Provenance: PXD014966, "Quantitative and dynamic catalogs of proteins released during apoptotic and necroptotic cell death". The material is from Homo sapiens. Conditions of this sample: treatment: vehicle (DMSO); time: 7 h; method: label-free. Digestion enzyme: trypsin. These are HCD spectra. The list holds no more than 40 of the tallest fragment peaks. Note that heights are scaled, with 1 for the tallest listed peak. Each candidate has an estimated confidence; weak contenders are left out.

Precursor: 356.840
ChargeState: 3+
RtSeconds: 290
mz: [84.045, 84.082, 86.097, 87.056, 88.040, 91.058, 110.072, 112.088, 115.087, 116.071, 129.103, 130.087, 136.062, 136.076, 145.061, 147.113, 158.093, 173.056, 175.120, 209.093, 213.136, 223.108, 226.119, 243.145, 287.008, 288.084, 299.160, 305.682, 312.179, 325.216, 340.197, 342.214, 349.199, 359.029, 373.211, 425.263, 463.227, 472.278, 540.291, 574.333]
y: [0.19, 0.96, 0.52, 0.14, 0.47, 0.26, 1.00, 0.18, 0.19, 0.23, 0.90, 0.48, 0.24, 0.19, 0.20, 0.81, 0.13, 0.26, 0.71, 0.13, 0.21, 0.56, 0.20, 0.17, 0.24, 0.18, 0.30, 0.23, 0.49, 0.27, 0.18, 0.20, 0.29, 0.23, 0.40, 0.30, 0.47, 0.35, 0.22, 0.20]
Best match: IGGEDGDIHR
Match probability: 99%
Mods: none | Elemental formula: C43H69N15O17 | Monoisotopic mass: 1067.4996 Da | Share of listed intensity explained: 35% | Source protein: Serpin-like protein HMSD (HMSD, A8MTL9)
Fragment annotation: 84.045 E-H2O immonium; 86.097 L/I immonium; 88.040 D immonium; 110.072 H immonium; 112.088 R-NH3 immonium; 158.093 y1-NH3; 175.120 y1; 213.136 y3^2; 288.084 int(DGD); 299.160 y5^2; 312.179 y2; 425.263 y3; 540.291 y4